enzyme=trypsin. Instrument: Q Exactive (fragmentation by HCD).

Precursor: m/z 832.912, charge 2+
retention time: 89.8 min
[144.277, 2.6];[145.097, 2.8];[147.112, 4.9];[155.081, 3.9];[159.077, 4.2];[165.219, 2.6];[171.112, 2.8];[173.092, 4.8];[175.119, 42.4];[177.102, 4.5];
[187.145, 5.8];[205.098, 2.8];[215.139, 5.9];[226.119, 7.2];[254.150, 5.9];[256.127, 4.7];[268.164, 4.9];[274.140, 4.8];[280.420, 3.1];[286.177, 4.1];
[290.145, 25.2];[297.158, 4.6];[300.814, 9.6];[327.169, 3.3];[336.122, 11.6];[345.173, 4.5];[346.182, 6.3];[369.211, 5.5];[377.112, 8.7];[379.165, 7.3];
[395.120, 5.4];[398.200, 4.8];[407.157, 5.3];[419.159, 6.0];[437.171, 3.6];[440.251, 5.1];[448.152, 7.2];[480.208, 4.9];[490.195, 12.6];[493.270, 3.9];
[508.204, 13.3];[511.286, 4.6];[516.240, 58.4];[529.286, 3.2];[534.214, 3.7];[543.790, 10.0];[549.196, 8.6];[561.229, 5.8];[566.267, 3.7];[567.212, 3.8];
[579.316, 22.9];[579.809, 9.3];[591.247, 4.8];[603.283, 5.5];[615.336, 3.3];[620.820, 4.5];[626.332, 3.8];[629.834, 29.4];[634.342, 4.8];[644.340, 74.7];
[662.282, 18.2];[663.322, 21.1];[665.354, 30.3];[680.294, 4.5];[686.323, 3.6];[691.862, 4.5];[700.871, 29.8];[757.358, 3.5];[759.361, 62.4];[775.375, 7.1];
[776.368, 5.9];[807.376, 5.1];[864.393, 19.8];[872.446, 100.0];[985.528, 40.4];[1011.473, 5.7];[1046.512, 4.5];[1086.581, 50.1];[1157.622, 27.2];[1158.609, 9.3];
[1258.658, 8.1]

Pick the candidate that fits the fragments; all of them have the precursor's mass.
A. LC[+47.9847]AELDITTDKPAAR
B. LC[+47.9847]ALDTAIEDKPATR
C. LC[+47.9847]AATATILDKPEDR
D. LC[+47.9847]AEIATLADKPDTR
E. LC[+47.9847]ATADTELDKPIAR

It is C, LC[+47.9847]AATATILDKPEDR.

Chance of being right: 90%
Ion assignments: 872.45 [y(7)] | 644.34 [y(5)] | 759.36 [y(6)] | 516.24 [y(4)] | 1086.58 [y(9)] | 175.12 [y(1)] | 985.53 [y(8)] | 665.35 [y(12)(2+)] | 700.87 [y(13)(2+)] | 629.83 [y(11)(2+)] | 1157.62 [y(10)] | 290.15 [y(2)] | 579.32 [y(10)(2+)] | 662.28 [b(7)-H2O] | 508.20 [b(5)] | 490.20 [b(5)-H2O] | 336.12 [b(3)] | 543.79 [y(9)(2+)] | 1258.66 [y(11)] | 379.17 [a(4)] | 215.14 [int. TI] | 776.37 [y(14)(2+)] | 187.15 [int. TI-CO] | 561.23 [b(6)-H2O] | 395.12 [int. C[+47.9847]AAT] | 407.16 [b(4)] | 268.16 [int. ATI-H2O] | 480.21 [a(5)] | 173.09 [int. AT] | 274.14 [int. TAT] | 256.13 [int. TAT-H2O] | 691.86 [y(13)-H2O(2+)] | 345.17 [int. ATAT] | 680.29 [b(7)] | 286.18 [int. ATI] | 493.27 [y(8)(2+)] | 155.08 [int. AT-H2O] | 626.33 [y(5)-H2O] | 145.10 [int. AT-CO]